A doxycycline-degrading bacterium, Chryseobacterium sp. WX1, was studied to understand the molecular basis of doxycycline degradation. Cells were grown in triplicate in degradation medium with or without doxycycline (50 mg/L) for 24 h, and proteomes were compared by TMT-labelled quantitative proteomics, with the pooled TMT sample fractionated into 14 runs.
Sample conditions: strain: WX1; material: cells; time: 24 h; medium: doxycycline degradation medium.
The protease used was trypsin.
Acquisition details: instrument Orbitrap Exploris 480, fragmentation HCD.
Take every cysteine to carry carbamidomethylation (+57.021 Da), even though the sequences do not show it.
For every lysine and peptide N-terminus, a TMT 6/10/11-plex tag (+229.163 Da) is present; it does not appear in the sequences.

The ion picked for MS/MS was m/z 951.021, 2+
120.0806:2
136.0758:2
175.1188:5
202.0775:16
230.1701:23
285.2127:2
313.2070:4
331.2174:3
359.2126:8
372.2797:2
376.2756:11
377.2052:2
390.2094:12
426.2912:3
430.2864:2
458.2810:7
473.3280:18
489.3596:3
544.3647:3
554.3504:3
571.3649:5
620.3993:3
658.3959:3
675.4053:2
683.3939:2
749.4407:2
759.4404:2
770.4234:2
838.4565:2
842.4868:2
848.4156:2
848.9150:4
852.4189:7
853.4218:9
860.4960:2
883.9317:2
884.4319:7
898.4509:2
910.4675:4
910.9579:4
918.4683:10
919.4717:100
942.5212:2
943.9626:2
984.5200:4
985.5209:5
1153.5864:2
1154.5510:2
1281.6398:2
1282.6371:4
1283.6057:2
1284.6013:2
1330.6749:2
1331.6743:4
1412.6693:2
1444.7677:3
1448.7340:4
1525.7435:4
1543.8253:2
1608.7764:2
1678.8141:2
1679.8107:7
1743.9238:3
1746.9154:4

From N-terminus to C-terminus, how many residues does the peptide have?
12 amino acid residues.

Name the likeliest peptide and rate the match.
{"EVLSTTYEEMIK": 0.99}

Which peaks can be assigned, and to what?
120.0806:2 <unknown>
136.0758:2 <imm Y>
175.1188:5 <unknown>
202.0775:16 <unknown>
230.1701:23 <whole tag>
285.2127:2 <unknown>
313.2070:4 <unknown>
331.2174:3 <a1>
359.2126:8 <b1>
372.2797:2 <unknown>
376.2756:11 <y1>
377.2052:2 <unknown>
390.2094:12 <unknown>
426.2912:3 <unknown>
430.2864:2 <a2>
458.2810:7 <b2>
473.3280:18 <unknown>
489.3596:3 <y2>
544.3647:3 <unknown>
554.3504:3 <unknown>
571.3649:5 <b3>
620.3993:3 <y3>
658.3959:3 <b4>
675.4053:2 <unknown>
683.3939:2 <unknown>
749.4407:2 <y4>
759.4404:2 <b5>
770.4234:2 <unknown>
838.4565:2 <unknown>
842.4868:2 <b6-H2O>
848.4156:2 <unknown>
848.9150:4 <unknown>
852.4189:7 <unknown>
853.4218:9 <unknown>
860.4960:2 <b6>
883.9317:2 <unknown>
884.4319:7 <unknown>
898.4509:2 <unknown>
910.4675:4 <unknown>
910.9579:4 <unknown>
918.4683:10 <unknown>
919.4717:100 <unknown>
942.5212:2 <unknown>
943.9626:2 <unknown>
984.5200:4 <unknown>
985.5209:5 <unknown>
1153.5864:2 <unknown>
1154.5510:2 <unknown>
1281.6398:2 <b9>
1282.6371:4 <unknown>
1283.6057:2 <unknown>
1284.6013:2 <unknown>
1330.6749:2 <y9>
1331.6743:4 <unknown>
1412.6693:2 <b10>
1444.7677:3 <unknown>
1448.7340:4 <unknown>
1525.7435:4 <unknown>
1543.8253:2 <unknown>
1608.7764:2 <unknown>
1678.8141:2 <unknown>
1679.8107:7 <unknown>
1743.9238:3 <unknown>
1746.9154:4 <unknown>

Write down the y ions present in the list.
y1, y2, y3, y4 and y9.

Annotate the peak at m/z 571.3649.
At m/z 571.3649: b3, corresponding to the first 3 residues (EVL), charge 1+.